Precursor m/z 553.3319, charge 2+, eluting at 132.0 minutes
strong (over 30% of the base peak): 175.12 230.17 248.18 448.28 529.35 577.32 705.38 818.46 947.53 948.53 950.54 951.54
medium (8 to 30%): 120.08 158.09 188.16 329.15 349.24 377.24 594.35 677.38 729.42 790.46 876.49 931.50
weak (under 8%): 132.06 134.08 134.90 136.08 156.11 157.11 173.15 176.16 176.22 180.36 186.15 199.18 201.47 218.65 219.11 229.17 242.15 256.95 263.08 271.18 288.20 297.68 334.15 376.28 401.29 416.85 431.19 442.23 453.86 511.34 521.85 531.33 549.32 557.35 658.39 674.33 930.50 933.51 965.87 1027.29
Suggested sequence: [+229.1629]-FAEQLIR
Estimated probability: 0.99
Formula: C48[13C]4H85N12[15N]O13; Theoretical neutral mass: 1104.6494 Da; Share of listed intensity explained: 61%; Cleavages seen: 6 of 6; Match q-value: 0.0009; Organism: Homo sapiens; Order not shown by the fragments: none
Fragment assignments:
mz,ion
120.08,F immonium
157.11,y1-H2O
158.09,y1-NH3
175.12,y1
230.17,cleaved tag
242.15,internal QL
271.18,y2-NH3
288.20,y2
329.15,internal AEQ
349.24,a1
377.24,b1
401.29,y3
442.23,internal AEQL
448.28,b2
511.34,y4-H2O
529.35,y4
549.32,a3
577.32,b3
658.39,y5
677.38,a4
705.38,b4
729.42,y6
790.46,a5
818.46,b5

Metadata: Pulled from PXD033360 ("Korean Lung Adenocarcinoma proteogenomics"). Taxon: Homo sapiens. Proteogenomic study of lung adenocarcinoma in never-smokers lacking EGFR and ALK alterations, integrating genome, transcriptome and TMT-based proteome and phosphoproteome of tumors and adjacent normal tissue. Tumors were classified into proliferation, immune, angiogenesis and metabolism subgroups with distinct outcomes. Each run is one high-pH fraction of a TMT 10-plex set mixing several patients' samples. The digestion used trypsin. MS2 spectra: HCD, acquired on Q Exactive.